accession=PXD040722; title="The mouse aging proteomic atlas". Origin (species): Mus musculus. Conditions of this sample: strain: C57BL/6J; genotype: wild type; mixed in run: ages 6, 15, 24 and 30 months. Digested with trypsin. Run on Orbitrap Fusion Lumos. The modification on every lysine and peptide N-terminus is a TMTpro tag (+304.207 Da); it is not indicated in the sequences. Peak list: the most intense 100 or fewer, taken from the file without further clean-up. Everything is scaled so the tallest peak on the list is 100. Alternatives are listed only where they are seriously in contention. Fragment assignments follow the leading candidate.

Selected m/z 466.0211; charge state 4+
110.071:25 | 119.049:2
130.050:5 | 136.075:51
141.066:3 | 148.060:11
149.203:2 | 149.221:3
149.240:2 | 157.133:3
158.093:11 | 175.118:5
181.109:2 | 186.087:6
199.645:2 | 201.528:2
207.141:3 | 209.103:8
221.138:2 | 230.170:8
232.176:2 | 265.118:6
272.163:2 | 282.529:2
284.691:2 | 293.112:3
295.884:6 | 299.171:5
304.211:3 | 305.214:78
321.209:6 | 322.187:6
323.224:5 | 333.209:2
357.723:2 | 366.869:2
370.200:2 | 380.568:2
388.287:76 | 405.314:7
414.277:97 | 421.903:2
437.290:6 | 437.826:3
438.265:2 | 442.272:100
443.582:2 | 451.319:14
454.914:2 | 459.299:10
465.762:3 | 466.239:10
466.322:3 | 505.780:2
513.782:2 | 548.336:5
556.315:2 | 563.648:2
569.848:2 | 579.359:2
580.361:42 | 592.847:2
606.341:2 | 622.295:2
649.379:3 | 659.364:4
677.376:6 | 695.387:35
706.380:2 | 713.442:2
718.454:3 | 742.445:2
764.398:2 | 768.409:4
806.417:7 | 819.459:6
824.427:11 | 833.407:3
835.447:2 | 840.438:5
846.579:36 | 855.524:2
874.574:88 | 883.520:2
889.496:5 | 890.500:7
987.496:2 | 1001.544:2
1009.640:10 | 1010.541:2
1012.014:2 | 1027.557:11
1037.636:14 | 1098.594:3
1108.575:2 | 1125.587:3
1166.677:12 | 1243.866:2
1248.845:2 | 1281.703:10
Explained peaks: 148.060 [y1 +E], 580.361 [y2 +K], 695.387 [y3 +N(deam)], 824.427 [y4 +E], 987.496 [y5 +Y], 442.272 [b1 +H], 874.574 [b2 +K], 1037.636 [b3 +Y], 1166.677 [b4 +E], 1281.703 [b5 +N(deam)], 130.050 [y1-18], 677.376 [y3-18], 806.417 [y4-18], 414.277 [a1], 846.579 [a2], 1009.640 [a3], 265.118 [internal YE-28], 293.112 [internal YE], 548.336 [internal N(deam)K], 840.438 [internal KYEN(deam)], 110.071 [immonium H], 136.075 [immonium Y], 305.214 [tag ion]
What it could be:
#1 HKYEN(deam)KE	99%
Mods: deamidation on N5
Calculated monoisotopic mass: 1860.0563 Da
Intensity explained: 65%
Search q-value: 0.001
From protein: Cytochrome b-c1 complex subunit 9 (Uqcr10, Q8R1I1)
Residues: 58-64
Species: Mus musculus
Measured neutral mass: 1860.055 Da
Residues whose order the peaks leave open: none